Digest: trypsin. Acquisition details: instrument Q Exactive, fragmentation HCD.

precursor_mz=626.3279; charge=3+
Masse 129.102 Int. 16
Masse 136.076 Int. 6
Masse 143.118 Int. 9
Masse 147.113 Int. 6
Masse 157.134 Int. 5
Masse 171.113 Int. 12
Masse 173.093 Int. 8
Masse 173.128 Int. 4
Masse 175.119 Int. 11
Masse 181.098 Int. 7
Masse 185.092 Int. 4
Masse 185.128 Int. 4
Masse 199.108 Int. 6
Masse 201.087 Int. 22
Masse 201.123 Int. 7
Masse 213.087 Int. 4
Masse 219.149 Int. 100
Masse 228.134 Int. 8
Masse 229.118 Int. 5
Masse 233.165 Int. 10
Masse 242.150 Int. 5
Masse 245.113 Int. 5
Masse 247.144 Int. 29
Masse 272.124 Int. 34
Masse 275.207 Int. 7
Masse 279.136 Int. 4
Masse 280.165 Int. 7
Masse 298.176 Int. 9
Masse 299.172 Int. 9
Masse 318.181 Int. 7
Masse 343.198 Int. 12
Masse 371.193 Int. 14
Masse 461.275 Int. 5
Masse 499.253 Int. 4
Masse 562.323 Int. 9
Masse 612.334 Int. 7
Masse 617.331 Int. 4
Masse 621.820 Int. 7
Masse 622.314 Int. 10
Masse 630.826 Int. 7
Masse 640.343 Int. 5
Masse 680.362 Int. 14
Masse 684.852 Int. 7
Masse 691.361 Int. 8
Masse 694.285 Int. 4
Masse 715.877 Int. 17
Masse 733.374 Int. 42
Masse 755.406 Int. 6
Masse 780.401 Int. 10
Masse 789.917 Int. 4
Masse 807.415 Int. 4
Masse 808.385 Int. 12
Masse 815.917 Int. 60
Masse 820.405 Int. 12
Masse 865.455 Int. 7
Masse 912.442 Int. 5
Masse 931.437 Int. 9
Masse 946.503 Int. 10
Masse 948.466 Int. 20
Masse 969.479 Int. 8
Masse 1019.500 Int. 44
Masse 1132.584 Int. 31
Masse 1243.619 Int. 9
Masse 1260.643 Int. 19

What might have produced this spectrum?
FVAEAVQLAQEETGEKK, firm

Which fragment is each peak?
147.113 y1 | 275.207 y2 | 461.275 y4 | 562.323 y5 | 691.361 y6 | 820.405 y7 | 948.466 y8 | 1019.500 y9 | 1132.584 y10 | 1260.643 y11 | 630.826 y11^2+ | 680.362 y12^2+ | 715.877 y13^2+ | 780.401 y14^2+ | 815.917 y15^2+ | 865.455 y16^2+ | 247.144 b2 | 318.181 b3 | 617.331 b6 | 129.102 y1-H2O | 931.437 y8-NH3 | 1243.619 y11-NH3 | 621.820 y11-H2O^2+ | 622.314 y11-NH3^2+ | 219.149 a2 | 143.118 int(VA-CO) | 157.134 int(LA-CO) | 171.113 int(VA) | 173.093 int(AE-CO) | 185.128 int(LA) | 201.087 int(AE) | 228.134 int(VQ) | 242.150 int(QL) | 272.124 int(AEA) | 299.172 int(AVQ) | 371.193 int(VAEA)

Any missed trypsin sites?
It contains 1, located after K16.

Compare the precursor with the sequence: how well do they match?
The calculated m/z comes out at 626.3265, for an error of +2.2 ppm.